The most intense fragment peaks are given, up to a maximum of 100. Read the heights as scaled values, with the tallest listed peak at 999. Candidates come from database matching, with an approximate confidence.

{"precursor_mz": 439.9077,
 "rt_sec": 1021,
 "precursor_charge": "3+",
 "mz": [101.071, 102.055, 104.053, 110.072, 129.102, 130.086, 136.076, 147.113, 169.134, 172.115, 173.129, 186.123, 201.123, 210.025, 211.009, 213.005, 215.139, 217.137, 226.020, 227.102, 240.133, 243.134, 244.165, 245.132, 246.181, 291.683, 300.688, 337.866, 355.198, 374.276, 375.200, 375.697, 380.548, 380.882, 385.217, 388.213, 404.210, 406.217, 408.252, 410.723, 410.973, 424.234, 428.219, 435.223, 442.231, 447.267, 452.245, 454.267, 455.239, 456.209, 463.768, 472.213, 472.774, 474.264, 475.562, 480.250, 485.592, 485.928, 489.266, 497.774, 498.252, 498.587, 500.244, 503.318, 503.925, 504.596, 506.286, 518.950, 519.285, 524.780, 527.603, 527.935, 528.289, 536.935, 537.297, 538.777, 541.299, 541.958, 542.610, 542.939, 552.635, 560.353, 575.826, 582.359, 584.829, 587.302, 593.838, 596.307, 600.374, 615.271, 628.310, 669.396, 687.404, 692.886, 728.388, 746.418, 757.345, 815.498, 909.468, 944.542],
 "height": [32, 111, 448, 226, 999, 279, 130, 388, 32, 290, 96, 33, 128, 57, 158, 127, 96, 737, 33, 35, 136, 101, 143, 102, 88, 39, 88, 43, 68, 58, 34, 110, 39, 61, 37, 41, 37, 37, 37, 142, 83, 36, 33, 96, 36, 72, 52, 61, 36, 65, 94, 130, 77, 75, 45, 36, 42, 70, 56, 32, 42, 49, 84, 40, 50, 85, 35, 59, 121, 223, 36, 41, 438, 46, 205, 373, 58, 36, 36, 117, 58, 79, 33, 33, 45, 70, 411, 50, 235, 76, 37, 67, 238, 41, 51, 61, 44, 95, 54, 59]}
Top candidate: MLEEKSPEKVK - confident
Calculated monoisotopic mass: 1316.7010 Da
Error: +0.2 ppm
Share of listed intensity explained: 50%
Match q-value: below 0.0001
Source protein: Microtubule-associated protein 1A (MAP1A, P78559)
Species: Homo sapiens
Neutral mass: 1316.701 Da
Order not fixed by the main ion series: none
Peak identities:
- y1 +K, 147.113
- y2 +V, 246.181
- y3 +K, 374.276
- y4 +E, 503.318
- y5 +P, 600.374
- y5^2+, 300.688
- y6 +S, 687.404
- y7 +K, 815.498
- y7^2+, 408.252
- y8 +E, 944.542
- y8^2+, 472.774
- y9^2+ +E, 537.297
- y10^2+ +L, 593.838
- b2 +ML, 245.132
- y1-H2O, 129.102
- y1-NH3, 130.086
- y5-H2O, 582.359
- y5-H2O^2+, 291.683
- y6-H2O, 669.396
- y8-H2O^2+, 463.768
- y9-H2O^2+, 528.289
- y10-H2O^2+, 584.829
- a2, 217.137
- internal PEK, 355.198
- internal EKSP, 442.231
- internal PEKV, 454.267
- immonium E, 102.055
- immonium M, 104.053

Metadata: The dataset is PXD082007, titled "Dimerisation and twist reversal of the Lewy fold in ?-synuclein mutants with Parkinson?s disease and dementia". Organism(s): Homo sapiens. Sample conditions: material: brain; extract: sarkosyl-insoluble fraction; clinical group: Parkinson's disease; method: label-free LC-MS/MS, Q Exactive Plus. The proteins had been digested by trypsin. Ions fragmented via HCD.